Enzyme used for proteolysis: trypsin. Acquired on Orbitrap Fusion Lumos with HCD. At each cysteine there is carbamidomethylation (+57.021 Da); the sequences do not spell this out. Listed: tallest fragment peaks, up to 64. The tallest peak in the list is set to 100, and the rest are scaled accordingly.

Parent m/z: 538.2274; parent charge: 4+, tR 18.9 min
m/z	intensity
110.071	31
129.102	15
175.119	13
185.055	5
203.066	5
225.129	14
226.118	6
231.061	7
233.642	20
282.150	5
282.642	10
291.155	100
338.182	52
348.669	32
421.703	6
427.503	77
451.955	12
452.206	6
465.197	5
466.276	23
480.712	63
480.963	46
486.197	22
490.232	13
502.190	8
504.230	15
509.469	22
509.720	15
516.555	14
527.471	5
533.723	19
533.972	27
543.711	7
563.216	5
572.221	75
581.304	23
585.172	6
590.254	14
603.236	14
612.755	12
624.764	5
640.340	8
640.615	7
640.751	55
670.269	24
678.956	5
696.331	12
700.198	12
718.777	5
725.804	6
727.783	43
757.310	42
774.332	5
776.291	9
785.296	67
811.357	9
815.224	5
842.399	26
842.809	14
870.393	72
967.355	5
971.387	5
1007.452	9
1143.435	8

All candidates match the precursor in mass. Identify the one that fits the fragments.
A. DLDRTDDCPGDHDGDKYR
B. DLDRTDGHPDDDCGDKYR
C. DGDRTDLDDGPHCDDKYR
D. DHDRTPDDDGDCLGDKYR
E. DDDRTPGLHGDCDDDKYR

Candidate E, DDDRTPGLHGDCDDDKYR.

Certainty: near certain
Assignments: 291.155 -> y4(2+); 427.503 -> y10(3+); 572.221 -> y9(2+); 870.393 -> b8; 785.296 -> b14(2+); 480.712 -> y16(4+); 640.751 -> y10(2+); 338.182 -> y2; 480.963 -> y16(4+)+i; 727.783 -> b13(2+); 757.310 -> b7; 348.669 -> y5(2+); 110.071 -> H immonium; 533.972 -> p-NH3(4+); 842.399 -> a8; 670.269 -> b12(2+); 466.276 -> y3; 581.304 -> y4; 509.469 -> y17(4+); 486.197 -> y7(2+); 233.642 -> y3(2+); 533.723 -> p-H2O(4+); 504.230 -> b9(2+); 509.720 -> y17(4+)+i; 590.254 -> b11(2+); 516.555 -> y13(3+); 842.809 -> b15(2+); 225.129 -> y3-NH3(2+); 603.236 -> b5; 175.119 -> y1; 451.955 -> y15(4+); 696.331 -> y5; 282.642 -> y4-NH3(2+); 776.291 -> b14-H2O(2+); 1007.452 -> b9; 811.357 -> y6; 1143.435 -> y9; 502.190 -> b4; 543.711 -> y8(2+); 640.615 -> y16(3+); 231.061 -> b2; 725.804 -> y12(2+); 452.206 -> y15(4+)+i; 718.777 -> b13-H2O(2+); 465.197 -> y11(3+); 678.956 -> y17(3+); 282.150 -> y4-H2O(2+); 563.216 -> y9-H2O(2+); 971.387 -> y7; 774.332 -> y13(2+); 203.066 -> a2